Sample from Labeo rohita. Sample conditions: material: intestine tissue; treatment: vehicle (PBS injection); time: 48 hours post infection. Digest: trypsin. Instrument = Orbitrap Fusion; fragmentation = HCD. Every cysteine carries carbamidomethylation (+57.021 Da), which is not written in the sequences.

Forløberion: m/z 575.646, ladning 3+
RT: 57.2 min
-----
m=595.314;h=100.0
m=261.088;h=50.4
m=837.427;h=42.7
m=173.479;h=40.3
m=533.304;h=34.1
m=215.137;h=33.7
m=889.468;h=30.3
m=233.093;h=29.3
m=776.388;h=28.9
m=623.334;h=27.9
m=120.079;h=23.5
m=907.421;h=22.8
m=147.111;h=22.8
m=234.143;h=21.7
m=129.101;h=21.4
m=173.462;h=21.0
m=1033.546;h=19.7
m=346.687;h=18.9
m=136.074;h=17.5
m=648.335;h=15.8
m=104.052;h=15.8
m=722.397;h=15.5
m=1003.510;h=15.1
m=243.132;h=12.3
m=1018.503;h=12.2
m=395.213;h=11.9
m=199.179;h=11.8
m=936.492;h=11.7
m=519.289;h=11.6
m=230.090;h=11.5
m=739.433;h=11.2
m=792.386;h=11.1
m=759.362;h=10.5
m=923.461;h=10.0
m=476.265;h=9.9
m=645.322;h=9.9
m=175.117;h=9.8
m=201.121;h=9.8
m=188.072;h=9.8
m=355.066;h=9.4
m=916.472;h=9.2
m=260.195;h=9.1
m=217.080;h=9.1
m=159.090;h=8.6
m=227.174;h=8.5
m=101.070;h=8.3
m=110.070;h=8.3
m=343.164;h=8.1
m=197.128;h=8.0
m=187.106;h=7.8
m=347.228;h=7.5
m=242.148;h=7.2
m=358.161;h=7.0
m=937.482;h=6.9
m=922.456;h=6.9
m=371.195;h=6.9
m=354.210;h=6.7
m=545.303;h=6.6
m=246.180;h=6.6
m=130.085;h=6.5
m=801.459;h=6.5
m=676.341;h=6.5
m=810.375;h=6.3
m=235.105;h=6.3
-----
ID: KPQPSGPPVDVFTEVK - 99%
Molecular formula: C79H125N19O24
Intensity explained: 36%
Observed mass: 1723.916 Da
Residues whose order the peaks leave open: K1-Q3, P4-G6, T13-E14
Marked peaks:
101.070	Q immonium
120.079	F immonium
129.101	y1-H2O
130.085	y1-NH3
147.111	y1
246.180	y2
346.687	b7^2
354.210	b3
395.213	b8^2
476.265	y4
595.314	b6
623.334	y5
722.397	y6
837.427	y7
936.492	y8
1003.510	b10
1033.546	y9